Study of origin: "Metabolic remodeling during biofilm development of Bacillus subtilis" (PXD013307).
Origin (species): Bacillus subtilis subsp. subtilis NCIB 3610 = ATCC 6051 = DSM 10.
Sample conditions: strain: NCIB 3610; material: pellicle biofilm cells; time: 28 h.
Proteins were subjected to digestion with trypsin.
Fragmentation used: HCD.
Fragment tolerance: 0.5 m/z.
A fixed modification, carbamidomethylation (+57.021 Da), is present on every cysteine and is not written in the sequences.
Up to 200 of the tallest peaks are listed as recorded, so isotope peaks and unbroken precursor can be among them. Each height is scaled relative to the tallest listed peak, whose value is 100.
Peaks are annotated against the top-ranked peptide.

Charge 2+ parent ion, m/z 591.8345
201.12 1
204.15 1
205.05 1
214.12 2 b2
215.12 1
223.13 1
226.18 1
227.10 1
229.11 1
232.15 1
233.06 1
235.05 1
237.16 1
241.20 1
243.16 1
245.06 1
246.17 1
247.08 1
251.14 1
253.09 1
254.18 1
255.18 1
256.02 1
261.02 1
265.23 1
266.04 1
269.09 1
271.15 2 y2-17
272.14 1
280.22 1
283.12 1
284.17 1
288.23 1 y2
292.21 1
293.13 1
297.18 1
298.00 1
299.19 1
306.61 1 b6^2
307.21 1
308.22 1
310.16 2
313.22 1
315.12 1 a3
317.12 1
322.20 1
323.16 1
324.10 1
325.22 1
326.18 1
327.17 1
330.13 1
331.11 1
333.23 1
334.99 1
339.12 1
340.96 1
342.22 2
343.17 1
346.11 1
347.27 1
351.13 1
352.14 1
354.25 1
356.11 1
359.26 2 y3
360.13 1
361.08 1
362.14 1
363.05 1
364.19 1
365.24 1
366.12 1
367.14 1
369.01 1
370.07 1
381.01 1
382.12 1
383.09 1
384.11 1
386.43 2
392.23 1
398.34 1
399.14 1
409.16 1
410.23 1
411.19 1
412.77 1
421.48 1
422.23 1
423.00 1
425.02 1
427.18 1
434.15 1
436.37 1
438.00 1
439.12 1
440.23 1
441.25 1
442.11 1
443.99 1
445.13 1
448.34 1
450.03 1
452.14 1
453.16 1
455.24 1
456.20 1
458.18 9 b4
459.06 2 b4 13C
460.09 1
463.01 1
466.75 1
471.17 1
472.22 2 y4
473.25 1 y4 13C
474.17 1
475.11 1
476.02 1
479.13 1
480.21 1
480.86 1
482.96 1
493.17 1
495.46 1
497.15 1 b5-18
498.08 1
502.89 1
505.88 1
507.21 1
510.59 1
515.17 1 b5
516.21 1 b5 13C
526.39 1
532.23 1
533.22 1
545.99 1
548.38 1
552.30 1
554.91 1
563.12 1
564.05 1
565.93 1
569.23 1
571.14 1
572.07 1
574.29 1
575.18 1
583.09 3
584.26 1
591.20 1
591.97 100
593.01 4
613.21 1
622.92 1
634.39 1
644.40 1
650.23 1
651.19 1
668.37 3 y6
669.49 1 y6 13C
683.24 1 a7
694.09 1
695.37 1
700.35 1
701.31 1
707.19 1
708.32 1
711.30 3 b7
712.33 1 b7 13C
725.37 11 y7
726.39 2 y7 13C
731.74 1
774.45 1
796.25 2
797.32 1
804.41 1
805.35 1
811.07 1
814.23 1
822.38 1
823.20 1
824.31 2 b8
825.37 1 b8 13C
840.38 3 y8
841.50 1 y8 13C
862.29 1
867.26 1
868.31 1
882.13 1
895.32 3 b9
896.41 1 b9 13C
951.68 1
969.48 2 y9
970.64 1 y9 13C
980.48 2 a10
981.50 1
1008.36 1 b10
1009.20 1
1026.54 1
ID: GREDGPVIAIR (high)
Modifications: none | Formula: C50H87N17O16 | Calculated mass: 1181.6517 Da | Mass error: +2.3 ppm | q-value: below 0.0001 | Organism: Bacillus subtilis | Precursor neutral mass: 1181.654 Da